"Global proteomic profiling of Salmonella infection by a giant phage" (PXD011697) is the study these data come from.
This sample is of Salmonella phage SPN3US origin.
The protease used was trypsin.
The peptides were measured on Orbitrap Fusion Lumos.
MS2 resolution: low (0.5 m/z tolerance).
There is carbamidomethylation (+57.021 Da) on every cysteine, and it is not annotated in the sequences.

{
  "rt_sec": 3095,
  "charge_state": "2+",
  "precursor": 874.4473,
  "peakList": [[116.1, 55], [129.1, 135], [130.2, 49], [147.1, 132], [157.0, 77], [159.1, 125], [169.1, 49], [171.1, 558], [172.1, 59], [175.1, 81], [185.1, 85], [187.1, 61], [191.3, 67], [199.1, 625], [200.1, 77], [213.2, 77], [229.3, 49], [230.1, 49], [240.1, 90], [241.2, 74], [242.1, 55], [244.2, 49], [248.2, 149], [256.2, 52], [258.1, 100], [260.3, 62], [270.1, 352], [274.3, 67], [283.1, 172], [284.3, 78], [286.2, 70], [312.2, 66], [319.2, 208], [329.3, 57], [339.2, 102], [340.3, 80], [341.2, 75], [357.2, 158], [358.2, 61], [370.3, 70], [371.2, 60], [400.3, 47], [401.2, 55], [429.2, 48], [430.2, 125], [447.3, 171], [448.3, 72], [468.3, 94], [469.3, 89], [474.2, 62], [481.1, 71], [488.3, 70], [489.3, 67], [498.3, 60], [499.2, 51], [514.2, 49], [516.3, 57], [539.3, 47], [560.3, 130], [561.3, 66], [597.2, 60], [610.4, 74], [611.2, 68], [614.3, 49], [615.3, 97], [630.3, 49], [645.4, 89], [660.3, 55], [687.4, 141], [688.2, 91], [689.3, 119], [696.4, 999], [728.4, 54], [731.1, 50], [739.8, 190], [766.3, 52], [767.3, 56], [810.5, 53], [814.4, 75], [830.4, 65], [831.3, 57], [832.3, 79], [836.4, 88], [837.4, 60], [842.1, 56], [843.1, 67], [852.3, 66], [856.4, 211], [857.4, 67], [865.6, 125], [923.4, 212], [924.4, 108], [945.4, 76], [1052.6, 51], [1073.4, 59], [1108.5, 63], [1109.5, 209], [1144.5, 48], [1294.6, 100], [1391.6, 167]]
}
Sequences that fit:
1. VVASPGQ(deam)GQSFEIQATK (low)
2. VVASPGQGQ(deam)SFEIQATK (low)
Precursor neutral mass: 1746.880 Da
Identified fragments for the first candidate: 696.4 [y13++], 199.1 [b2], 171.1 [a2], 270.1 [b3], 923.4 [y8], 319.2 [y3], 739.8 [y14++], 447.3 [y4], 1391.6 [y13], 357.2 [b4], 248.2 [y2], 687.4 [y13-H2O++], 129.1 [y1-H2O], 147.1 [y1], 560.3 [y5], 865.6 [precursor-H2O++], 430.2 [y4-NH3], 689.3 [y6], 924.4 [y8 iso1], 339.2 [b4-H2O], 1294.6 [y12], 836.4 [y7], 1108.5 [y10], 837.4 [y7 iso1], 329.3 [a4], 230.1 [y2-H2O], 429.2 [y4-H2O]